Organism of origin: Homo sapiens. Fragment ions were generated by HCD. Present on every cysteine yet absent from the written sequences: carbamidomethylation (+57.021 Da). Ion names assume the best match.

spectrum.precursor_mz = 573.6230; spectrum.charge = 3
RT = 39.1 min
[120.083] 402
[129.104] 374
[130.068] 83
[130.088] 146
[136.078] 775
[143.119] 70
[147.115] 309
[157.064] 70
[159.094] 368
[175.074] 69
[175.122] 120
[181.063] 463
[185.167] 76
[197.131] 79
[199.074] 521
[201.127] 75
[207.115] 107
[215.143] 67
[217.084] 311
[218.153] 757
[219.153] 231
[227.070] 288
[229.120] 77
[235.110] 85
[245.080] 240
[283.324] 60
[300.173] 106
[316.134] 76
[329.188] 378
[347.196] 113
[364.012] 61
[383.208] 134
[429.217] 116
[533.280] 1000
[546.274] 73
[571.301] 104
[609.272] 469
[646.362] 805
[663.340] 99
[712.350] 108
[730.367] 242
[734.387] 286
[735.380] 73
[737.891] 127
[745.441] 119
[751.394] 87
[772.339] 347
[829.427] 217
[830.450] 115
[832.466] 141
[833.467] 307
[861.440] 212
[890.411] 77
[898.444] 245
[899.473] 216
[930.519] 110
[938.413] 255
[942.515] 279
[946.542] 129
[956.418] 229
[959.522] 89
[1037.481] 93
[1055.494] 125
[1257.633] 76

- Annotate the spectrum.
  y1	147.115
y2	218.153
y3	347.196
y4	533.280
y5	646.362
y6	745.441
y7	832.466
y12^2+	737.891
b2	245.080
y1-H2O	129.104
y1-NH3	130.088
y2-NH3	201.127
y3-H2O	329.188
b2-H2O	227.070
b5-H2O	609.272
b6-H2O	772.339
b8-H2O	956.418
b9-H2O	1055.494
a2	217.084
IW internal	300.173
WE internal	316.134
PER internal	383.208
IWE internal	429.217
PERY internal	546.274
imm(Y)	136.078
imm(W)	159.094

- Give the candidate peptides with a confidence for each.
  EDPERYPSVIWEAK [secure]